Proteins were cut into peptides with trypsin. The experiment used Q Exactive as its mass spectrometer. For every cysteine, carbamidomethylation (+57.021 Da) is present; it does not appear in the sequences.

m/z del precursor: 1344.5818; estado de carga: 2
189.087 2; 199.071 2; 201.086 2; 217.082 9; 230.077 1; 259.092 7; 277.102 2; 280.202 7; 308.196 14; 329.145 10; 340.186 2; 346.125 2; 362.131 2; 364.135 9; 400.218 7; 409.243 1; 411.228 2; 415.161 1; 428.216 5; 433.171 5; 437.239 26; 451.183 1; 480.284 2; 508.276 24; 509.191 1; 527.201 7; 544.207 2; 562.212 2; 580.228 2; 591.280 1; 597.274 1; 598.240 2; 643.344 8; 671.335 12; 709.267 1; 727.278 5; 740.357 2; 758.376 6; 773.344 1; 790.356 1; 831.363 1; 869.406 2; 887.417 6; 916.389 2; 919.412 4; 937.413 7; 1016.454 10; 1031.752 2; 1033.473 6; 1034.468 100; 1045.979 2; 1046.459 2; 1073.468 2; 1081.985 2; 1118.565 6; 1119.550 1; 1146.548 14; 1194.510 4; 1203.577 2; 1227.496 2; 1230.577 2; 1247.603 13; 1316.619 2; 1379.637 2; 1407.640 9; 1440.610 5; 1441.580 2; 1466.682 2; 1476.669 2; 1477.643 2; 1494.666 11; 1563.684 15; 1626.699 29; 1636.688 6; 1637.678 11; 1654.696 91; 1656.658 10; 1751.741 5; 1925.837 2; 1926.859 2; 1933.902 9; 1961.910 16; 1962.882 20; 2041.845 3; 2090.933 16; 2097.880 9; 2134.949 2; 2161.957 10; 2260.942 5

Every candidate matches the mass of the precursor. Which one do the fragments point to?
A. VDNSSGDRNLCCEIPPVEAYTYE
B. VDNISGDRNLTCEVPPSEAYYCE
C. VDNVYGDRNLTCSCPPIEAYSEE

Option C, VDNVYGDRNLTCSCPPIEAYSEE. Tally of matched b and y ions: 2 for A, 1 for B and 27 for C.

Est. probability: 0.99
Fragment assignments: 1034.468 -> y9; 1654.696 -> b14; 1626.699 -> a14; 437.239 -> int(PPIE); 508.276 -> int(PPIEA); 2090.933 -> b18; 1961.910 -> b17; 1146.548 -> b10; 308.196 -> int(PPI); 1247.603 -> b11; 1637.678 -> b14-NH3; 1494.666 -> b13; 2161.957 -> b19; 329.145 -> b3; 1016.454 -> b9-NH3; 217.082 -> int(SE); 2097.880 -> y18; 1407.640 -> b12; 1933.902 -> a17; 364.135 -> y3; 527.201 -> y4; 259.092 -> y2-H2O; 400.218 -> a4; 937.413 -> y8; 1636.688 -> b14-H2O; 1033.473 -> b9; 1118.565 -> a10; 428.216 -> b4; 1751.741 -> b15; 2260.942 -> y19; 727.278 -> y6; 919.412 -> b8; 1194.510 -> y10; 277.102 -> y2; 199.071 -> int(SE-H2O); 1441.580 -> y12; 1379.637 -> a12; 580.228 -> y5-H2O; 1476.669 -> b13-H2O; 598.240 -> y5; 340.186 -> int(PIE); 916.389 -> b16-NH3²⁺; 1477.643 -> b13-NH3; 346.125 -> y3-H2O; 411.228 -> int(PIEA); 1925.837 -> y16; 189.087 -> int(SE-CO); 201.086 -> int(EA); 1230.577 -> b11-NH3; 1045.979 -> b18²⁺; 451.183 -> int(EAYS); 230.077 -> int(DN); 591.280 -> b5; 709.267 -> y6-H2O; 509.191 -> y4-H2O